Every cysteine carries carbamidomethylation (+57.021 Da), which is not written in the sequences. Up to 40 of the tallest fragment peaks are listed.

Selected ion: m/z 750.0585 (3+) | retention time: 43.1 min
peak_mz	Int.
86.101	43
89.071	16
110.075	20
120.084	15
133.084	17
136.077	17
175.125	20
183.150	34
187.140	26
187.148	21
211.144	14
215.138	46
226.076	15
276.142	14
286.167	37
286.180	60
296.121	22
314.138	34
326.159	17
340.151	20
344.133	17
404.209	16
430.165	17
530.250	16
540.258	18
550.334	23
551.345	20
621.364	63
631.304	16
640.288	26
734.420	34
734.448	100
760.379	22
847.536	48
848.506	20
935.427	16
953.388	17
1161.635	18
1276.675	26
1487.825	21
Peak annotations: 550.334 is y4+ | 621.364 is y5+ | 734.448 is y6+ | 847.536 is y7+ | 1161.635 is y10+ | 1276.675 is y11+ | 215.138 is b2+ | 286.180 is b3+ | 187.140 is a2+ | 640.288 is int. PLDENA | 136.077 is immonium Y
Assignment: TLAYPTDPLDENAIIALVYR 90%
Theoretical neutral mass: 2247.1787 Da
Matched intensity: 43%
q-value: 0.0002
Measured neutral mass: 2247.154 Da

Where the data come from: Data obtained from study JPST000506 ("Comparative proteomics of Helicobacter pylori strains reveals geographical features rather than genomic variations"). Protease: trypsin.